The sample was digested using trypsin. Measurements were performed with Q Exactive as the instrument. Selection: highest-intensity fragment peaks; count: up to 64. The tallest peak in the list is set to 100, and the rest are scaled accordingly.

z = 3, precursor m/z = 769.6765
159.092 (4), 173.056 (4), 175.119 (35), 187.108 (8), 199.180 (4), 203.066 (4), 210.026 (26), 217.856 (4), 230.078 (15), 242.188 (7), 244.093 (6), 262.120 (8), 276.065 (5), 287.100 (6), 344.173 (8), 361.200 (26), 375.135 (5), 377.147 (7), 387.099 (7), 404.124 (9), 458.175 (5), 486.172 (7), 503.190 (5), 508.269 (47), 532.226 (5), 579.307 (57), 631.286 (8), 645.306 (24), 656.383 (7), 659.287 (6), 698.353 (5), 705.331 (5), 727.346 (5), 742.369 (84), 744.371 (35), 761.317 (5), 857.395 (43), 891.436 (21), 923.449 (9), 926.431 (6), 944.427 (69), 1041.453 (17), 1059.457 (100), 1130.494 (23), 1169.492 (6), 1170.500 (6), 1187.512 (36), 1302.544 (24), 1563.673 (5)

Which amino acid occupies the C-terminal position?
R, that is, arginine.

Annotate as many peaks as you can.
imm(W)	159.092
internal-DG	173.056
y1	175.119
internal-DS	203.066
internal-ND	230.078
b2	242.188
internal-DGA	244.093
internal-FN	262.120
internal-C(cam)D	276.065
internal-NDG	287.100
y2-NH3	344.173
y2	361.200
internal-C(cam)DV	375.135
internal-FND	377.147
internal-QC(cam)D	404.124
internal-QC(cam)DV	503.190
y3	508.269
y4	579.307
b5	645.306
b6-NH3	727.346
y5	742.369
b6	744.371
y6	857.395
b7	891.436
y7	944.427
y8-H2O	1041.453
y8	1059.457
y9	1130.494
y10-H2O	1169.492
y10-NH3	1170.500
y10	1187.512
y11	1302.544
y13	1563.673

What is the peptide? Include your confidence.
- IKQC(cam)DVFNDGADSDYAFWR [99%]

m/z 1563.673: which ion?
m/z 1563.673 is assigned as y13, that is, the last 13 residues (FNDGADSDYAFWR), charge 1+.

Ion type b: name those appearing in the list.
b2, b5, b6 and b7.

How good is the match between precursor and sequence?
That is an error of +0.6 ppm, since the calculated m/z is 769.6760.